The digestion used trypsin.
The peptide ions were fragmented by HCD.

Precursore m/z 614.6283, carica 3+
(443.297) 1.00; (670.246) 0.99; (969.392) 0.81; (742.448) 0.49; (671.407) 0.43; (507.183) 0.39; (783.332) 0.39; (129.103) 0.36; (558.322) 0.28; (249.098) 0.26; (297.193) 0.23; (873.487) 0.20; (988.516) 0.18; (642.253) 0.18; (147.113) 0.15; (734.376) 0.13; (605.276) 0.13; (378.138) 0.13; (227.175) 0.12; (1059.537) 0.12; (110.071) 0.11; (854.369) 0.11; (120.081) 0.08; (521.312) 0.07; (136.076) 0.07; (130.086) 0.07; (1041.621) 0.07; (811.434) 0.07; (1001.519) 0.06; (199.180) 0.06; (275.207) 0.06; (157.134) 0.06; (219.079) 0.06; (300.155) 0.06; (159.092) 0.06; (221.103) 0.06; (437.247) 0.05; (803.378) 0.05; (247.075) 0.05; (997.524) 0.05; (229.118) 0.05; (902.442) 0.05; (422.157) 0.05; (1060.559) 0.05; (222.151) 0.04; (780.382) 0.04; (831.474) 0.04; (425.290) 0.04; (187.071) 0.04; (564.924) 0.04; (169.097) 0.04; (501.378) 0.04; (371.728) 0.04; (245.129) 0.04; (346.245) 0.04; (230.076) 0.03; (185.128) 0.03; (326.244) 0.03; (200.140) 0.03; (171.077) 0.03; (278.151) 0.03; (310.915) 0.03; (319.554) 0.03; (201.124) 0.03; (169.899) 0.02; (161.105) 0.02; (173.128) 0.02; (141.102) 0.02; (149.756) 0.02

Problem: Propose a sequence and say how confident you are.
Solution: [Gln->pyro-Glu]-QHEEYIADMALDPAKK - near certain

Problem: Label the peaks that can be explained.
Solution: y4 (443.297); b5 (670.246); b8 (969.392); y7 (742.448); y6 (671.407); b4 (507.183); b6 (783.332); y1-H2O (129.103); y5 (558.322); b2 (249.098); internal PAK (297.193); y8 (873.487); y9 (988.516); a5 (642.253); y1 (147.113); b3 (378.138); y10 (1059.537); imm. H (110.071); b7 (854.369); imm. Y (136.076); y1-NH3 (130.086); y2 (275.207); internal IA-CO (157.134); internal DM-CO (219.079); internal IAD (300.155); a2 (221.103); y8 2+ (437.247); internal DM (247.075); internal LD (229.118); internal EEY (422.157); y4 2+ (222.151); y4-H2O (425.290); internal AD (187.071); internal PA (169.097); y7 2+ (371.728); y3 (346.245); internal IA (185.128); internal AK (200.140); internal LD-CO (201.124); internal PA-CO (141.102)

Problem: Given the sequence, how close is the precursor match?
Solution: Referenced to the computed m/z of 614.6295, the error is -1.9 ppm.